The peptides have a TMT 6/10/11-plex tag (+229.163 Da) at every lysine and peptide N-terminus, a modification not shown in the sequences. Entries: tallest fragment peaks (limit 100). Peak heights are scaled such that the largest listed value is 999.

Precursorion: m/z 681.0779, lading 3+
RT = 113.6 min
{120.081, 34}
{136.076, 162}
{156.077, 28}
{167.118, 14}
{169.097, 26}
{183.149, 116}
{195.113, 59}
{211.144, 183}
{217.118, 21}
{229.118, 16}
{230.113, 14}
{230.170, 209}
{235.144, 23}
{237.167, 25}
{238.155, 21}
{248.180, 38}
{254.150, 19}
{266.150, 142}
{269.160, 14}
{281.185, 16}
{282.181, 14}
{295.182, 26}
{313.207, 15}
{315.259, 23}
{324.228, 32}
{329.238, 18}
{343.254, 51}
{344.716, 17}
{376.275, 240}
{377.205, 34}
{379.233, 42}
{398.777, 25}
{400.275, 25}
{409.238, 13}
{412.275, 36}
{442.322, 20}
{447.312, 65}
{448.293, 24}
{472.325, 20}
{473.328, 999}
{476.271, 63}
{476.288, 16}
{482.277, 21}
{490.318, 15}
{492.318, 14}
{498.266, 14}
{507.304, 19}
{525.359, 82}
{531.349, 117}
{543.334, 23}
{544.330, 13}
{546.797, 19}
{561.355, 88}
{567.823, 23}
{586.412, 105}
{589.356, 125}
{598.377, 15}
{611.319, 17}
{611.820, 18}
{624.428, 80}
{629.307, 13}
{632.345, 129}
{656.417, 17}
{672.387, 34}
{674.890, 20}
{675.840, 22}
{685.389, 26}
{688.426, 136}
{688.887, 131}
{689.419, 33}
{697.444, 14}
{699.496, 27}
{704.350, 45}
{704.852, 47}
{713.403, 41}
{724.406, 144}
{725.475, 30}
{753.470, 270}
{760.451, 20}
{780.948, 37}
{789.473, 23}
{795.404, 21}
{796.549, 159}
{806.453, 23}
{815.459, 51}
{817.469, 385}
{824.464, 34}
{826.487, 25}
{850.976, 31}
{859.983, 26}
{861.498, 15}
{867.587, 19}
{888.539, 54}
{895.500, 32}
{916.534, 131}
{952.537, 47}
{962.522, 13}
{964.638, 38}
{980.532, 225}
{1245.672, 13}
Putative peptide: M[+15.9949]VLVEYPPAPLIPK [firm, 99%]
Modified residues: oxidation on M1
Calculated mass: 2040.2099 Da
Mass error: +1.0 ppm
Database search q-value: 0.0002
Protein: Titin (sls, Q9I7U4)
Protein positions: 14893-14906
Organism: Drosophila melanogaster
Precursor neutral mass: 2040.212 Da
Peak identities: y1 376.28, y2 473.33, y2++ 237.17, y3 586.41, y4 699.50, y5 796.55, y5++ 398.78, y6 867.59, y7 964.64, y8++ 531.35, b1 377.21, b2 476.27, b3 589.36, b4 688.43, b5 817.47, b6 980.53, b9 1245.67, b2-CH4SO 412.28, b3-CH4SO 525.36, b4-CH4SO 624.43, b5-CH4SO 753.47, b6-CH4SO 916.53, b6-H2O 962.52, a5 789.47, a6 952.54, internal-PP-CO 167.12, internal-PA 169.10, internal-PL-CO 183.15, internal-PP 195.11, internal-PL 211.14, internal-VE 229.12, internal-PPA 266.15, internal-APL 282.18, internal-PLI 324.23, internal-PAPL 379.23, internal-PPAPL 476.29, internal-PAPLI 492.32, imm. Y 136.08, tag ion 230.17

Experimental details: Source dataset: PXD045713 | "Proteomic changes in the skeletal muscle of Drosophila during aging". The biological material was derived from Drosophila melanogaster. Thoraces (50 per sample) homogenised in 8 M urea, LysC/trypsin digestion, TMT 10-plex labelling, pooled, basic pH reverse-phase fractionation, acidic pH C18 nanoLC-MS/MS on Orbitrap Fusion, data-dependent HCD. Recorded for this sample: run type: fraction series; strain: w1118; material: thorax (skeletal muscle), male; mixed conditions: age 1 week and 8 weeks; fraction: 11. Enzymatic digestion was performed using trypsin. Measured on Orbitrap Fusion (HCD).